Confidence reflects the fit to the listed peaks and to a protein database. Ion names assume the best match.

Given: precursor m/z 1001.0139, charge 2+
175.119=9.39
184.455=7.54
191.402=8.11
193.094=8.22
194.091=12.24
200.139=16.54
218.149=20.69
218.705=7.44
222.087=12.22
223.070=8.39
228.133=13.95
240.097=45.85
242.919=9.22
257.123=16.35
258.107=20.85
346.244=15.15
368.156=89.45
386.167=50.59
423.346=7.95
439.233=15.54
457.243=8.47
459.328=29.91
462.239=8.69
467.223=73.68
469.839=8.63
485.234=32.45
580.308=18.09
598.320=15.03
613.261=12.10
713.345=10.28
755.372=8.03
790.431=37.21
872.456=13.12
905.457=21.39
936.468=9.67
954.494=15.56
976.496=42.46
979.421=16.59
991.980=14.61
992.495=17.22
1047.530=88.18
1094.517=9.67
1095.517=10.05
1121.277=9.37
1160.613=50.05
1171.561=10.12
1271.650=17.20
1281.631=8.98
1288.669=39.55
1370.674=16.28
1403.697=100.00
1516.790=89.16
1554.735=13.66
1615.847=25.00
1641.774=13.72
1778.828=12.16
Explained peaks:
y2-H2O	200.139
y2	218.149
int QV	228.133
b2-H2O	240.097
int QQ	257.123
b2	258.107
y3	346.244
b3-H2O	368.156
b3	386.167
y4	459.328
b4-H2O	467.223
b4	485.234
b5-H2O	580.308
b5	598.320
b6	713.345
y7	790.431
y16(2+)	872.456
y8	905.457
b8-H2O	936.468
b8	954.494
y9	976.496
precursor-NH3(2+)	992.495
y10	1047.530
y11	1160.613
y12-NH3	1271.650
y12	1288.669
y13	1403.697
y14	1516.790
y15	1615.847
Matches:
  EQQVIDQLAADSEDLKAK, probability 99%
Formula: C84H141N23O33; Calculated mass: 2000.0062 Da; Precursor mass error: +3.5 ppm; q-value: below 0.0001; Observed mass: 2000.013 Da; Order not shown by the fragments: E1-Q2, S12-D14, A17-K18

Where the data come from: Organism: Arabidopsis thaliana. Sample conditions: material: seedlings; time: 8 days growth, 6 h biotin labelling; medium: liquid medium; extract: streptavidin-purified biotinylated proteins, on-bead trypsin digest. Peptides were generated by digestion with trypsin. Acquisition was done on Q Exactive Plus.